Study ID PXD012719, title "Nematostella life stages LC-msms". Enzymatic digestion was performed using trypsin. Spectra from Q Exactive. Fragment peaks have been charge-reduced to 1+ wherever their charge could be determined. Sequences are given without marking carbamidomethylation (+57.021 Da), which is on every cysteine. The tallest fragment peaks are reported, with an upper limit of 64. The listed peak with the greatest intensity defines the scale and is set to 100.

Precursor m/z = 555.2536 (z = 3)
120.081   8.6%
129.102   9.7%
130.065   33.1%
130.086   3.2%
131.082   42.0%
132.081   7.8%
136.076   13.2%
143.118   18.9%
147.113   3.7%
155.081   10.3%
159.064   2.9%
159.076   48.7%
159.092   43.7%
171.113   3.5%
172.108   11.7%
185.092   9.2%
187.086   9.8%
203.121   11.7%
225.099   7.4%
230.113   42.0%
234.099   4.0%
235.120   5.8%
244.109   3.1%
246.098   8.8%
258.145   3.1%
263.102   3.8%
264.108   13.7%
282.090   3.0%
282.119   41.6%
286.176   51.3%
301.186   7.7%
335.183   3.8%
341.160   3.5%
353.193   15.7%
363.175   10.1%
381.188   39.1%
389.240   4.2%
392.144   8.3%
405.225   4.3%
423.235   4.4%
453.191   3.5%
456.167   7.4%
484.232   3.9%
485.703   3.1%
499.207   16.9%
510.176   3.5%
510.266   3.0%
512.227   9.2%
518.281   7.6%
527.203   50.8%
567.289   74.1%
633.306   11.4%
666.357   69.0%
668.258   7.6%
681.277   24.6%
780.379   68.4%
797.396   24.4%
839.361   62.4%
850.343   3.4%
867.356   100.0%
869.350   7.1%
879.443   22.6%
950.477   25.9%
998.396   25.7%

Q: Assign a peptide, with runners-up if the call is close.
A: CGTHAPGWMVGSHPGL - confident, 99%

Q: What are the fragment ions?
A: 286.176 y3 | 423.235 y4 | 510.266 y5 | 567.289 y6 | 666.357 y7 | 797.396 y8 | 456.167 b4 | 527.203 b5 | 264.108 b5++ | 681.277 b7 | 867.356 b8 | 998.396 b9 | 171.113 y2-H2O | 405.225 y4-H2O | 499.207 a5 | 839.361 a8 | 131.082 internal GT-CO | 155.081 internal PG | 159.076 internal GT | 225.099 internal SH | 235.120 internal HP | 244.109 internal GW | 282.119 internal GSH | 341.160 internal PGW | 363.175 internal HAPG | 381.188 internal VGSH | 159.092 immonium W

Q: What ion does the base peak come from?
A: You are looking at b8 at m/z 867.356, which corresponds to the first 8 residues (CGTHAPGW), charge 1+.

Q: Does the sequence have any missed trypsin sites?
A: None were missed.

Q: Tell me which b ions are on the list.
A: b4, b5, b7, b8 and b9.